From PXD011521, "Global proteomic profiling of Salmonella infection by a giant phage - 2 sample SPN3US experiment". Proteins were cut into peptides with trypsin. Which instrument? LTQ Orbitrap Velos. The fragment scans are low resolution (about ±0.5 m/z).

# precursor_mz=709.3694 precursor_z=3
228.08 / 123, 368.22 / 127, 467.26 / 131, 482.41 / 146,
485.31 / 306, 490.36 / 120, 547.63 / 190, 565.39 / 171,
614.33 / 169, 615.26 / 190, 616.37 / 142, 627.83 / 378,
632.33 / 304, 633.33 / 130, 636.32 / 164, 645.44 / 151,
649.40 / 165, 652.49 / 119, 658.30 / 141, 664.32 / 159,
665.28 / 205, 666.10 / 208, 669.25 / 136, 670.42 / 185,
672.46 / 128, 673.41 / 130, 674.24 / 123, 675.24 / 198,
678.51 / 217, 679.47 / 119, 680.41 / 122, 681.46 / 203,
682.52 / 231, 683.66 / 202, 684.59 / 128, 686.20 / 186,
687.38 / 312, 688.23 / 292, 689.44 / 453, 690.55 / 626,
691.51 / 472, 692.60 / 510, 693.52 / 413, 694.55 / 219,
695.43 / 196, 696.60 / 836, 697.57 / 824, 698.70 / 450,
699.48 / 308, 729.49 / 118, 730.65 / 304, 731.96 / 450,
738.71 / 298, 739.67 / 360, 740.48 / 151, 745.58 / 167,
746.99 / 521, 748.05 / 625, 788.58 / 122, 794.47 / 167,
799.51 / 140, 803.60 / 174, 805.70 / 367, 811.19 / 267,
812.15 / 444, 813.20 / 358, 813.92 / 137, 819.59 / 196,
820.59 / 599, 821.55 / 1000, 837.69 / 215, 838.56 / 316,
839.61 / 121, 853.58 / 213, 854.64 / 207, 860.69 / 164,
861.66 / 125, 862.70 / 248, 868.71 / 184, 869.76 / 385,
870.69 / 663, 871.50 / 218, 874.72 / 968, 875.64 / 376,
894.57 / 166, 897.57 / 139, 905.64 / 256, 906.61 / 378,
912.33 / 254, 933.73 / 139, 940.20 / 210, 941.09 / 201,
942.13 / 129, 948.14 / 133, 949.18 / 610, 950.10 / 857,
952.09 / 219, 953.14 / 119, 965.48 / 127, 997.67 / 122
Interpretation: LNSAVFPSAQGGPLM[+15.9949]H[+15.9949]VIAGK
Certainty: very low
Runners-up: LNSAVFPSAQGGP[+15.9949]LM[+15.9949]HVIAGK - very low
The fragments leave the site open.
Labelled peaks (top candidate):
  228.08 b2
  368.22 b4-H2O
  485.31 b5
  565.39 b12++
  632.33 b6
  633.33 b6 13C
  670.42 b14++
  729.49 b7
  748.05 y15++
  820.59 b16++
  821.55 y16++
  869.76 b17++
  906.61 y18++
  950.10 y19++
  997.67 y9